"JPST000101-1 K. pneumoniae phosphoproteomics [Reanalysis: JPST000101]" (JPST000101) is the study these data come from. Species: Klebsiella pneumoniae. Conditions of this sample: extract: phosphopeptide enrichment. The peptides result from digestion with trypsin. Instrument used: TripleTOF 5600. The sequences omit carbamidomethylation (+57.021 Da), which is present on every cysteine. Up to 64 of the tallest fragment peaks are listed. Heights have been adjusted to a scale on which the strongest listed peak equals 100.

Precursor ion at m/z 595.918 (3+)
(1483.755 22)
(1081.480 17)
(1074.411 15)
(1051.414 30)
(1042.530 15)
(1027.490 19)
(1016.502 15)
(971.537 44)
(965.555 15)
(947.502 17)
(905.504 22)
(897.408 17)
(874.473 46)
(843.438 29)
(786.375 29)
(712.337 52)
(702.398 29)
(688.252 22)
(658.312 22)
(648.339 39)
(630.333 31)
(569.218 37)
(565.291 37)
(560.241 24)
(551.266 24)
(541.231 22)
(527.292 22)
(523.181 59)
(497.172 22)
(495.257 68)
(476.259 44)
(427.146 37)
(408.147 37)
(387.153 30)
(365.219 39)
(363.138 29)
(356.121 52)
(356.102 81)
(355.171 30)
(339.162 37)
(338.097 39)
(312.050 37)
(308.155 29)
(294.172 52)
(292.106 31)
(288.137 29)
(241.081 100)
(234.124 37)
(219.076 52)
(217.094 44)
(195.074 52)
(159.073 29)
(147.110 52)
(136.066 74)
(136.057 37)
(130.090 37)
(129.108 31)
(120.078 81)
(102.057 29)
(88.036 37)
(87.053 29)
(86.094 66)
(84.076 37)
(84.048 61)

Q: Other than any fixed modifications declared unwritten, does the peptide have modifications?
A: Yes, the peptide carries cyclisation to pyroglutamate on the N-terminus and oxidation on M11.

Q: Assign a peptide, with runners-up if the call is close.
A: [Gln->pyro-Glu]-QEDANFSNNAM[Oxidation]AEAFK
Confidence: high, 99%

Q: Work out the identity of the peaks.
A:
120.078: Imm-F
147.110: y1+
241.081: b2+
338.097: b3-H2O+
356.102: b3+
365.219: y3+
427.146: b4+
476.259: y4-H2O+
523.181: b5-H2O+
541.231: y10-NH3++
565.291: y5+
688.252: b6+
712.337: y6+
897.408: y8+
1074.411: b10+
1081.480: y10-NH3+

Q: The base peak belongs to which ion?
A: Assignment for m/z 241.081: b2+, i.e. the first 2 residues (QE), charge 1+.

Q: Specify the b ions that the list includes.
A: b2, b3, b4, b6 and b10.